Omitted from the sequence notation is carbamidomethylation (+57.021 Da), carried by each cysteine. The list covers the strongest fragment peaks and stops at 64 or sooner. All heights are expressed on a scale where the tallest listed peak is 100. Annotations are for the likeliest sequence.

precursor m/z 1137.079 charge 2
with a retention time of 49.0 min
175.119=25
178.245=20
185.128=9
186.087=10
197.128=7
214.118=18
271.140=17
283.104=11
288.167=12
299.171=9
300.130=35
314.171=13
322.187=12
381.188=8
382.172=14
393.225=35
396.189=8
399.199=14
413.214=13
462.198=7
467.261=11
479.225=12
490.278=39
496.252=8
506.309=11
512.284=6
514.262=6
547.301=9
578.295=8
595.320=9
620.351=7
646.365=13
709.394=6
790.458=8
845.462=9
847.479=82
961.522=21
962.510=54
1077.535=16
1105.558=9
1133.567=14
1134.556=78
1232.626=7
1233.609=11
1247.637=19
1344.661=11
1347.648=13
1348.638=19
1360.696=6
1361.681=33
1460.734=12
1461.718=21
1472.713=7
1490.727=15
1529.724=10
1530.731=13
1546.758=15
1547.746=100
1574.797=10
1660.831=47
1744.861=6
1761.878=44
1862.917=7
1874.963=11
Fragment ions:
m/z 1547.75: y15
m/z 847.48: y8
m/z 1134.56: y11
m/z 962.51: y9
m/z 1660.83: y16
m/z 1761.88: y17
m/z 300.13: int. NGQ
m/z 393.23: y3
m/z 1361.68: y13
m/z 175.12: y1
m/z 1247.64: y12
m/z 214.12: b2
m/z 271.14: b3
m/z 1077.54: y10
m/z 1490.73: y14
m/z 382.17: b4-NH3
m/z 399.20: b4
m/z 1530.73: y15-NH3
m/z 413.21: int. NGQL
m/z 322.19: y2
m/z 1874.96: y18
m/z 1344.66: y13-NH3
m/z 506.31: y4
m/z 186.09: int. GQ
m/z 1529.72: y15-H2O
m/z 299.17: int. GQL
m/z 185.13: int. IA
m/z 595.32: b6-H2O
m/z 381.19: b4-H2O
m/z 790.46: y7
m/z 1472.71: y14-H2O
m/z 620.35: y5
m/z 1862.92: b19-H2O
m/z 1744.86: y17-NH3
m/z 512.28: b5
m/z 709.39: b7-NH3
Putative peptide: VNGQLTLGENIGDN(+0.98)GGLNIAFR
Probability correct: 98%
Formula: C97H157N29O34; Calculated monoisotopic mass: 2272.1448 Da; Matched intensity: 70%; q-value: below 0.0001; Observed mass: 2272.143 Da; Order not shown by the fragments: V1-N2, G16-L17

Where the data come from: The sample was sourced from Prevotella intermedia ATCC 25611 = DSM 20706. Sample conditions: strain: ATCC 25611. Digestion was done with trypsin. The data come from Orbitrap Fusion Lumos.